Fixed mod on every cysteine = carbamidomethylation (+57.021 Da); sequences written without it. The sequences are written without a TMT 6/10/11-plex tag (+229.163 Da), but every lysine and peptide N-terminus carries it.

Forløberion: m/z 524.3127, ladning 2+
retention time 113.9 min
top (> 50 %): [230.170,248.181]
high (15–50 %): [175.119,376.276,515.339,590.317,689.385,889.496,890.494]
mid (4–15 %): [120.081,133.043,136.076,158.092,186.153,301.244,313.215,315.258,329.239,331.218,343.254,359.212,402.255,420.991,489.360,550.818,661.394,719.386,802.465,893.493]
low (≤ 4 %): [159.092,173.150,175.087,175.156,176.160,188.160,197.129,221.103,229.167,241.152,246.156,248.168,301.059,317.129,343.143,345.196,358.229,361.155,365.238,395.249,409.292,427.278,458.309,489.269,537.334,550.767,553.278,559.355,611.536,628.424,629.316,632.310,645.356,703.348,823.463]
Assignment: VCTVLAR 99%
Formula: C42[13C]4H83N12[15N]O12S
Precursor mass error: -0.1 ppm
Intensity explained: 46%
Backbone bonds with an ion: 6 of 6
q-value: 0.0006
Observed mass: 1046.611 Da
Order taken from the database: none
Explained peaks: 175.119 y1, 246.156 y2, 458.309 y4, 559.355 y5, 719.386 y6, 329.239 b1, 489.269 b2, 590.317 b3, 689.385 b4, 802.465 b5, 158.092 y1-NH3, 301.244 a1, 661.394 a4, 343.143 int. CTV-H2O, 361.155 int. CTV, 133.043 immonium C(cam), 230.170 intact tag

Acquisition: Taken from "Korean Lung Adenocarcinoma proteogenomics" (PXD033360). In terms of species, the sample is from Homo sapiens. Conditions of this sample: material: lung tissue; clinical group: never-smoker lung adenocarcinoma without EGFR or ALK alteration; extract: tryptic peptides, high-pH reversed-phase fraction, global proteome; fraction: 9. Proteins were proteolysed with trypsin. Mass spectrometer Q Exactive, fragmentation HCD.